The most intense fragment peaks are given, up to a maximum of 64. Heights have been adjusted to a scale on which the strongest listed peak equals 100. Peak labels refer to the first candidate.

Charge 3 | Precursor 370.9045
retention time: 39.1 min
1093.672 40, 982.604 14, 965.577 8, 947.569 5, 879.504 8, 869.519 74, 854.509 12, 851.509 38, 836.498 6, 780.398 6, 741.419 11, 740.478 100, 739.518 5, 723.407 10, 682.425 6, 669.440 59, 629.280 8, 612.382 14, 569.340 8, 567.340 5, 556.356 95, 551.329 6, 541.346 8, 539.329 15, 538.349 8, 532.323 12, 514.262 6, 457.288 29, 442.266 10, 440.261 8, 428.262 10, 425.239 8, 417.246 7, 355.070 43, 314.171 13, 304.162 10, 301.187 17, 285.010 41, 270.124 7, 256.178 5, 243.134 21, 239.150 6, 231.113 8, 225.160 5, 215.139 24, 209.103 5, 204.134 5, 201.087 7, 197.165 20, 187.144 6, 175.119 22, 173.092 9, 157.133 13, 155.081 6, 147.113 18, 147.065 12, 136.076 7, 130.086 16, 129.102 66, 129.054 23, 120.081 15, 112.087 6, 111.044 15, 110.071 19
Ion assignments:
- y1, 147.113
- y2, 204.134
- y3, 301.187
- y4, 457.288
- y5, 556.356
- y6, 669.440
- y7, 740.478
- y8, 869.519
- y9, 982.604
- b4, 442.266
- y1-H2O, 129.102
- y1-NH3, 130.086
- y4-NH3, 440.261
- y5-NH3, 539.329
- y8-H2O, 851.509
- y9-NH3, 965.577
- b2-NH3, 225.160
- b4-NH3, 425.239
- b9-NH3, 947.569
- int(PG), 155.081
- int(EA-CO), 173.092
- int(EA), 201.087
- int(IE-CO), 215.139
- int(IE), 243.134
- int(VR), 256.178
- int(IEA), 314.171
- R-NH3 immonium, 112.087
Peptide: KIEAIVRPGK - confident
Modifications: none | Chemical formula: C50H91N15O13 | Calculated monoisotopic mass: 1109.6921 Da | Mass error: -0.4 ppm | Explained intensity: 59% | Bond coverage: 9 of 9 | Neutral mass: 1109.692 Da | Residues whose order the peaks leave open: none

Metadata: Peptides were generated by digestion with trypsin. Run on Orbitrap Exploris 480.